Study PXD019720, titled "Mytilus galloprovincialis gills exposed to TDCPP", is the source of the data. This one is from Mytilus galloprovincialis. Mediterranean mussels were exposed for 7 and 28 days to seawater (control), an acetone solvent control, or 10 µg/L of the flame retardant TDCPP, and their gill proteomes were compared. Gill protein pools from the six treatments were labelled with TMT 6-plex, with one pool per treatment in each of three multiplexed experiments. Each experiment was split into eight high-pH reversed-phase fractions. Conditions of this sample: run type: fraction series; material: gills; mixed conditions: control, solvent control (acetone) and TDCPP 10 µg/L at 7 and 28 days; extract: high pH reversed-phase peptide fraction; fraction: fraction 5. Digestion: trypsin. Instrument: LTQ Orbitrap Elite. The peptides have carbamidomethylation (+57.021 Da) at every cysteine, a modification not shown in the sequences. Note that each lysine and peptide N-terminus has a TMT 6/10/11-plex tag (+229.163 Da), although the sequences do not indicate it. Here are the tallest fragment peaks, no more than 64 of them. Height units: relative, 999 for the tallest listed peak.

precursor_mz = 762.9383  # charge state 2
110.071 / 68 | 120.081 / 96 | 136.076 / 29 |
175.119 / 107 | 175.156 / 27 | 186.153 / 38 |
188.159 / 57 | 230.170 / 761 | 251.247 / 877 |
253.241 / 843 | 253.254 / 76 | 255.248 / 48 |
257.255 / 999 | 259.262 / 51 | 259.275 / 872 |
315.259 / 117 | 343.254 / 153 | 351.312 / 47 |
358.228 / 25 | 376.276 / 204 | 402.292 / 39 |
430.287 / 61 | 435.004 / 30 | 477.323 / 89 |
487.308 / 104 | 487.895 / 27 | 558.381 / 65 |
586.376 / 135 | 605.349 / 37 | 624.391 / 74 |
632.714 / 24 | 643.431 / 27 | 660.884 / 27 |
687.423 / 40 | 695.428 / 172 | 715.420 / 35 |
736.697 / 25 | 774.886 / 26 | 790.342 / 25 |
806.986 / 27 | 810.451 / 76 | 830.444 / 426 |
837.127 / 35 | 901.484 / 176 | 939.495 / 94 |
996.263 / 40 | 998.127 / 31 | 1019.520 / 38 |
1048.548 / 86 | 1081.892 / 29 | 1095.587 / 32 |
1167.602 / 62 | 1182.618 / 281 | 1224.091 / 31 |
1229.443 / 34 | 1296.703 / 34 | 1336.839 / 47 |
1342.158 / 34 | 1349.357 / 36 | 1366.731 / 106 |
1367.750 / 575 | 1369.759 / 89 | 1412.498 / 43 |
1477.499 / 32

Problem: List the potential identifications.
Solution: LSGVEDAFTK [very high, 99%]

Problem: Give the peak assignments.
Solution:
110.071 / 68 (n/a) | 120.081 / 96 (Imm-F) | 136.076 / 29 (n/a) |
175.119 / 107 (n/a) | 175.156 / 27 (n/a) | 186.153 / 38 (n/a) |
188.159 / 57 (n/a) | 230.170 / 761 (intact tag) | 251.247 / 877 (n/a) |
253.241 / 843 (n/a) | 253.254 / 76 (n/a) | 255.248 / 48 (n/a) |
257.255 / 999 (n/a) | 259.262 / 51 (n/a) | 259.275 / 872 (n/a) |
315.259 / 117 (a1) | 343.254 / 153 (b1) | 351.312 / 47 (n/a) |
358.228 / 25 (n/a) | 376.276 / 204 (y1) | 402.292 / 39 (a2) |
430.287 / 61 (b2) | 435.004 / 30 (n/a) | 477.323 / 89 (y2) |
487.308 / 104 (b3) | 487.895 / 27 (n/a) | 558.381 / 65 (a4) |
586.376 / 135 (b4) | 605.349 / 37 (n/a) | 624.391 / 74 (y3) |
632.714 / 24 (n/a) | 643.431 / 27 (n/a) | 660.884 / 27 (n/a) |
687.423 / 40 (a5) | 695.428 / 172 (y4) | 715.420 / 35 (b5) |
736.697 / 25 (n/a) | 774.886 / 26 (n/a) | 790.342 / 25 (n/a) |
806.986 / 27 (n/a) | 810.451 / 76 (y5) | 830.444 / 426 (b6) |
837.127 / 35 (n/a) | 901.484 / 176 (b7) | 939.495 / 94 (y6) |
996.263 / 40 (n/a) | 998.127 / 31 (n/a) | 1019.520 / 38 (n/a) |
1048.548 / 86 (b8) | 1081.892 / 29 (n/a) | 1095.587 / 32 (y8) |
1167.602 / 62 (n/a) | 1182.618 / 281 (y9) | 1224.091 / 31 (n/a) |
1229.443 / 34 (n/a) | 1296.703 / 34 (n/a) | 1336.839 / 47 (n/a) |
1342.158 / 34 (n/a) | 1349.357 / 36 (n/a) | 1366.731 / 106 (n/a) |
1367.750 / 575 (n/a) | 1369.759 / 89 (n/a) | 1412.498 / 43 (n/a) |
1477.499 / 32 (n/a)

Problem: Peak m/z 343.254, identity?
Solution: That peak, m/z 343.254, is b1: the first residue (L), charge 1+.